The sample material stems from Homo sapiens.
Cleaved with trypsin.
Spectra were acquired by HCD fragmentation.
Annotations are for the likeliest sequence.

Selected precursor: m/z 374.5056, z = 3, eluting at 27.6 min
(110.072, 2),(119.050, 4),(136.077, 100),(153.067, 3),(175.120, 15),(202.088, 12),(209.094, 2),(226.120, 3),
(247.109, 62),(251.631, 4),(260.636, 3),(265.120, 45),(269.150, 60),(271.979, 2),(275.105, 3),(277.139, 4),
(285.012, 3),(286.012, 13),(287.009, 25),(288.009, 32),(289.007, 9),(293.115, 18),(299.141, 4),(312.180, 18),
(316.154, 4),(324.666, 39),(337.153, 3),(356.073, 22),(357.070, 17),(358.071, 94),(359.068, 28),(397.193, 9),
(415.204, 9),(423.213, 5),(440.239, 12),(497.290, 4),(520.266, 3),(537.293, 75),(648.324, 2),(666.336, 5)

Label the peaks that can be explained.
Imm-Y = 136.077, y4 = 537.293, y4^2+ = 269.150, a2 = 265.120, y5-H2O^2+ = 324.666, y2 = 312.180, b2 = 293.115, y1 = 175.120, y3 = 440.239, y6^2+ = 415.204, y5 = 666.336, y3-NH3 = 423.213, y6^3+ = 277.139, internal PQ = 226.120, b2-H2O = 275.105, y4-NH3^2+ = 260.636, y4-NH3 = 520.266, Imm-H = 110.072, y5-H2O = 648.324

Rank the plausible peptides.
EYYEPQHR - firm